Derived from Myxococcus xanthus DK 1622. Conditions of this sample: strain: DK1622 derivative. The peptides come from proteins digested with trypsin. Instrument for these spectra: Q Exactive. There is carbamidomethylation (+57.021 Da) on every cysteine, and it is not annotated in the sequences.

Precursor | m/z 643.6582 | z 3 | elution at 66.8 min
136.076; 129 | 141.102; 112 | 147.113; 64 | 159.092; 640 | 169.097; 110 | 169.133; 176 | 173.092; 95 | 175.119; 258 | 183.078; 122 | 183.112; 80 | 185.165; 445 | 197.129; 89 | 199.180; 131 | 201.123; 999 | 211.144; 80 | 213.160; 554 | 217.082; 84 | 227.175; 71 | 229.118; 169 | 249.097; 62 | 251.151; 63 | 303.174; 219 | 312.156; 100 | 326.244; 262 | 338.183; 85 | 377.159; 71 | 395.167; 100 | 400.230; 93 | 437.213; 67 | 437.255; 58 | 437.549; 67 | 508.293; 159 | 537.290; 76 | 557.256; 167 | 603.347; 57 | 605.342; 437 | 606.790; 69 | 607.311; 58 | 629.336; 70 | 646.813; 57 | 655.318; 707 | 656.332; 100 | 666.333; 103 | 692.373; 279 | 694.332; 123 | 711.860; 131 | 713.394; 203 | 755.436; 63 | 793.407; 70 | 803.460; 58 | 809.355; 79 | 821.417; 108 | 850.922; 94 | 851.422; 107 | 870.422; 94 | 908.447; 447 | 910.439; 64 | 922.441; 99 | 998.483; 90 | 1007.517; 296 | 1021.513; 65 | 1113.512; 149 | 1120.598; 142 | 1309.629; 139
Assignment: DLWEQHLVSESPAVYR (0.99)
Chemical formula: C87H129N23O27
Monoisotopic mass: 1927.9428 Da
Mass error: +5.2 ppm
Share of listed intensity explained: 61%
Bonds covered: 12 of 15
Order not shown by the fragments: D1-L2, W3-Q5
Ions assigned: {"a2": 201.12, "imm(W)": 159.09, "int(LV)": 213.16, "y8": 908.45, "int(LV-CO)": 185.17, "y5": 605.34, "y9": 1007.52, "y6": 692.37, "y1": 175.12, "y5(2+)": 303.17, "b2": 229.12, "y4": 508.29, "y10": 1120.60, "imm(Y)": 136.08, "int(PA-CO)": 141.10, "int(PA)": 169.10, "y7": 821.42, "y14(2+) 13C": 851.42, "int(EQH)": 395.17, "b7": 922.44, "y14(2+)": 850.92, "y2": 338.18, "int(SE)": 217.08, "b6": 809.36, "int(EQH-H2O)": 377.16, "y11(2+)": 629.34, "b8": 1021.51, "int(HL)": 251.15, "y3": 437.26}